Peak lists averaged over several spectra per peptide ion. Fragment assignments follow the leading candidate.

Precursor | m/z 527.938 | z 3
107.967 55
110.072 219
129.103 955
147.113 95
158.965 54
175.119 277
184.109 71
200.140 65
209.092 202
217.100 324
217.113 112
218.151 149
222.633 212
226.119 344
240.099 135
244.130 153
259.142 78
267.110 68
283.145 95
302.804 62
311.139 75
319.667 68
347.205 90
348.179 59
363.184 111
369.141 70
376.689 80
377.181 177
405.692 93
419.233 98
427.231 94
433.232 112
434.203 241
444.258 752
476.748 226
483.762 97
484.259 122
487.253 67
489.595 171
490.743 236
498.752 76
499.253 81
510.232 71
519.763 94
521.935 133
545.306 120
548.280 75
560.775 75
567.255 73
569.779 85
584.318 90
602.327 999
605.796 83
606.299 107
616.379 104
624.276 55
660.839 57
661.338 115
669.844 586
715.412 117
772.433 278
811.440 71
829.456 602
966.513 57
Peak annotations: H immonium at 110.072 | y1 at 175.119 | y4++ at 222.633 | b2-H2O at 226.119 | b2 at 244.130 | y2-NH3 at 259.142 | EH internal at 267.110 | y3 at 347.205 | b6++ at 377.181 | b7++ at 405.692 | y4-NH3 at 427.231 | b8++ at 434.203 | y4 at 444.258 | y10++ at 483.762 | b4 at 487.253 | y14+++ at 489.595 | b9++ at 490.743 | KDEH internal at 510.232 | p-H2O+++ at 521.935 | y5 at 545.306 | y11++ at 548.280 | b11-H2O++ at 560.775 | b11++ at 569.779 | y6-H2O at 584.318 | y6 at 602.327 | y12++ at 605.796 | y12++ 13C at 606.299 | y13-H2O++ at 660.839 | y13++ at 669.844 | y7 at 715.412 | y8 at 772.433 | y9-H2O at 811.440 | y9 at 829.456 | y10 at 966.513
Matches:
#1 DKKDEHGGIGTPATR (0.99)
Mods: none | Elemental formula: C65H108N22O24 | Calculated monoisotopic mass: 1580.7907 Da | Bond coverage: 13 of 14

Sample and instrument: Material from Escherichia coli was analysed. Fragmentation mode: HCD.